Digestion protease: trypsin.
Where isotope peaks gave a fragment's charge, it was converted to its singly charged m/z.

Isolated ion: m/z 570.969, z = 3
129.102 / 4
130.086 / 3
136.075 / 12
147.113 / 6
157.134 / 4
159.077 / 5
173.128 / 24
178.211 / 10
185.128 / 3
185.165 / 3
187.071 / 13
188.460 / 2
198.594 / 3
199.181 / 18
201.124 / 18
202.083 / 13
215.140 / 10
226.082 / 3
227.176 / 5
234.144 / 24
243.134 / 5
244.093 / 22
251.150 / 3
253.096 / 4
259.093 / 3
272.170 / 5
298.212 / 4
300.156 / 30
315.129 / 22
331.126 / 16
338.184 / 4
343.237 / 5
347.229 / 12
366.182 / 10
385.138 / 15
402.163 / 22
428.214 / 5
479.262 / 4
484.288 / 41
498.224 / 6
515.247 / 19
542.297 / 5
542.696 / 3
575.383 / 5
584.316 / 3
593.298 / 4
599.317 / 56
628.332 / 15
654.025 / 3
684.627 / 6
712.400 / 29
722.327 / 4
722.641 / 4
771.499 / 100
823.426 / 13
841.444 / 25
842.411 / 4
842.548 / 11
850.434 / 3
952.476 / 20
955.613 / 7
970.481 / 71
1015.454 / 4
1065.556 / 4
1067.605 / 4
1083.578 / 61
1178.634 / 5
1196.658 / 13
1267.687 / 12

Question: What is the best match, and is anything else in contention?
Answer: LSNEALLEELN[+0.9840]HISK - confident, 99%

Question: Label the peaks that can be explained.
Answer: [(129.102, "y1-H2O"), (130.086, "y1-NH3"), (147.113, "y1"), (157.134, "int AL-CO"), (173.128, "a2"), (185.128, "int AL"), (199.181, "int LL-CO"), (201.124, "b2"), (202.083, "int SN"), (215.140, "int LE-CO"), (226.082, "int NE-H2O"), (227.176, "int LL"), (234.144, "y2"), (243.134, "int LE"), (244.093, "int NE"), (251.150, "int HI"), (253.096, "int N[+0.9840]H"), (259.093, "int EE"), (298.212, "int ALL"), (315.129, "int NEA"), (331.126, "int SNE"), (338.184, "int HIS"), (347.229, "y3"), (402.163, "int SNEA"), (428.214, "int NEAL"), (479.262, "int LN[+0.9840]HI"), (484.288, "y4"), (498.224, "b5-NH3"), (515.247, "b5"), (599.317, "y5"), (628.332, "b6"), (712.400, "y6"), (823.426, "y7-H2O"), (841.444, "y7"), (952.476, "y8-H2O"), (970.481, "y8"), (1065.556, "y9-H2O"), (1083.578, "y9"), (1178.634, "y10-H2O"), (1196.658, "y10"), (1267.687, "y11")]

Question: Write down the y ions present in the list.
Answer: y1, y2, y3, y4, y5, y6, y7, y8, y9, y10 and y11.